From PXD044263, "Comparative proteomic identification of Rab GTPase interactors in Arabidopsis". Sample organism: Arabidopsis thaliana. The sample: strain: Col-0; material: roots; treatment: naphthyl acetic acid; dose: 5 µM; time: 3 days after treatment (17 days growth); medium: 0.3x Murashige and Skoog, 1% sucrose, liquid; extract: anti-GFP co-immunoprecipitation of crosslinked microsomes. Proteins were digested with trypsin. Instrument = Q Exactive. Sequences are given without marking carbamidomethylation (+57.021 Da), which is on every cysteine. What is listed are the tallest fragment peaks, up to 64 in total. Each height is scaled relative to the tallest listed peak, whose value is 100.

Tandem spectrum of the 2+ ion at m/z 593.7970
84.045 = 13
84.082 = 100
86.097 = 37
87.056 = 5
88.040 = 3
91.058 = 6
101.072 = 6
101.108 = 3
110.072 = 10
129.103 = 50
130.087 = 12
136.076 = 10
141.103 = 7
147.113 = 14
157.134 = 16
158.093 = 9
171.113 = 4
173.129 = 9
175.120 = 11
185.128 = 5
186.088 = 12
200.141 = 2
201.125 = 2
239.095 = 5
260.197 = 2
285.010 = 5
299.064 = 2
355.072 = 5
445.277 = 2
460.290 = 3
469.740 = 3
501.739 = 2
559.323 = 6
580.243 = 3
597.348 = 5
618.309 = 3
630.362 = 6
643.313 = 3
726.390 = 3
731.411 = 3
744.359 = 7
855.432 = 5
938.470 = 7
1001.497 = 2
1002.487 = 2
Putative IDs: {"AIM(ox)EEHTLAR": 0.99}
Modifications: oxidation on M3
Monoisotopic mass: 1185.5812 Da
Matched intensity: 30%
Measured neutral mass: 1185.579 Da
Residues the ladder does not order: A1-I2, T7-A9
Assignments: 84.045 E-18 immonium, 86.097 L/I immonium, 110.072 H immonium, 157.134 a2, 158.093 y1-17, 175.120 y1, 185.128 b2, 460.290 y4, 469.740 y8-64^2, 501.739 y8^2, 597.348 y5, 726.390 y6, 855.432 y7, 938.470 y8-64